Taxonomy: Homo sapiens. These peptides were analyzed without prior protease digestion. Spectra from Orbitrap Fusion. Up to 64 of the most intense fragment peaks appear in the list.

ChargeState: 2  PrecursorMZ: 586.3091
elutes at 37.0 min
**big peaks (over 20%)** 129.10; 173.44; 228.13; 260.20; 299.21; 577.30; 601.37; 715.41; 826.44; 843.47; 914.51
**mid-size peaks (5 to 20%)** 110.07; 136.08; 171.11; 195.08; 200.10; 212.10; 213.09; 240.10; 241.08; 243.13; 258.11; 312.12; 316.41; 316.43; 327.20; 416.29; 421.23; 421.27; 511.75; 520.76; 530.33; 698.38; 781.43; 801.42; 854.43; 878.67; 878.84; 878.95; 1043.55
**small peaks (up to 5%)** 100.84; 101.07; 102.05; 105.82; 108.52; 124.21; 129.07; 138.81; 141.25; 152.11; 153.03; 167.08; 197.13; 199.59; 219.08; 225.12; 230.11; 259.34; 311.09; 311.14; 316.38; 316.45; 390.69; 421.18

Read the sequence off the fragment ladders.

From precursor m/z 586.3091 and charge 2+, the neutral mass comes to 1170.604 Da.

y ions, from the C-terminus, starting at water plus a proton (19.018):
y(n) 530.33: +511.31 = a stretch that the mass alone does not identify
y(n) 601.37: +71.04 = A
y(n) 715.41: +114.04 = N
y(n) 843.47: +128.06 = Q
y(n) 914.51: +71.04 = A
y(n) 1043.55: +129.04 = E
From the last y ion to the whole peptide (MH+): 128.06 = Q

These steps get as far as QEAQNA(511.31 Da), leaving the gaps open.

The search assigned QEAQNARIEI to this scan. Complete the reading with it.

- RIEI: calculated 511.312, observed 511.31
Its calculated mass is 1170.599 Da, and the precursor gives 1170.604.

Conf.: 0.99
Peaks accounted for: 101.07 a1 | 102.05 Imm-E | 200.10 internal AQ | 230.11 a2 | 240.10 b2-H2O | 241.08 b2-NH3 | 243.13 y2-H2O | 258.11 b2 | 311.14 b3-H2O | 312.12 b3-NH3 | 390.69 b7-H2O^2+ | 511.75 b9-H2O^2+ | 520.76 b9^2+ | 530.33 y4 | 577.30 precursor-H2O^2+ | 601.37 y5 | 698.38 y6-NH3 | 715.41 y6 | 826.44 y7-NH3 | 843.47 y7 | 914.51 y8 | 1043.55 y9